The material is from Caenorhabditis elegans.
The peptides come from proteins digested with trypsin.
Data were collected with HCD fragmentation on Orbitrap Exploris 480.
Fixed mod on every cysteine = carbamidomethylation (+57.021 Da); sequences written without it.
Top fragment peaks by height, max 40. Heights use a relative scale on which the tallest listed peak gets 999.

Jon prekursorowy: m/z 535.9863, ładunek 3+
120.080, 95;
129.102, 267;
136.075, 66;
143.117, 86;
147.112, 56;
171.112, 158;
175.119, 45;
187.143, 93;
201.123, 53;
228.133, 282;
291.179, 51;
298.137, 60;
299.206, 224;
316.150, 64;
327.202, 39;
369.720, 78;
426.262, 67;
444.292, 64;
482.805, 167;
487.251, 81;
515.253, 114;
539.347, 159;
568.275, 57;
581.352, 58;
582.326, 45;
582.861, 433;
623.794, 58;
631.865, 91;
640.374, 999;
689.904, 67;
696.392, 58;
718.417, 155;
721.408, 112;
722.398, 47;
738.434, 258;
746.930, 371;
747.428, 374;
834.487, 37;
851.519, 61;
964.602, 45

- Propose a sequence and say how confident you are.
  LGGVN[+0.9840]SILLPNVRPR [99%]

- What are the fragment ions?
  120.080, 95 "n/a";
129.102, 267 "n/a";
136.075, 66 "n/a";
143.117, 86 "a(2)";
147.112, 56 "n/a";
171.112, 158 "b(2)";
175.119, 45 "y(1)";
187.143, 93 "n/a";
201.123, 53 "internal SI";
228.133, 282 "b(3)";
291.179, 51 "n/a";
298.137, 60 "internal N[+0.9840]SI-H2O";
299.206, 224 "a(4)";
316.150, 64 "internal N[+0.9840]SI";
327.202, 39 "b(4)";
369.720, 78 "y(6)^2+";
426.262, 67 "y(7)^2+";
444.292, 64 "n/a";
482.805, 167 "y(8)^2+";
487.251, 81 "n/a";
515.253, 114 "n/a";
539.347, 159 "y(9)^2+";
568.275, 57 "n/a";
581.352, 58 "n/a";
582.326, 45 "n/a";
582.861, 433 "y(10)^2+";
623.794, 58 "n/a";
631.865, 91 "y(11)-NH3^2+";
640.374, 999 "y(11)^2+";
689.904, 67 "y(12)^2+";
696.392, 58 "n/a";
718.417, 155 "y(13)^2+";
721.408, 112 "y(6)-NH3";
722.398, 47 "n/a";
738.434, 258 "y(6)";
746.930, 371 "y(14)^2+";
747.428, 374 "y(14)^2+ iso1";
834.487, 37 "y(7)-NH3";
851.519, 61 "y(7)";
964.602, 45 "y(8)"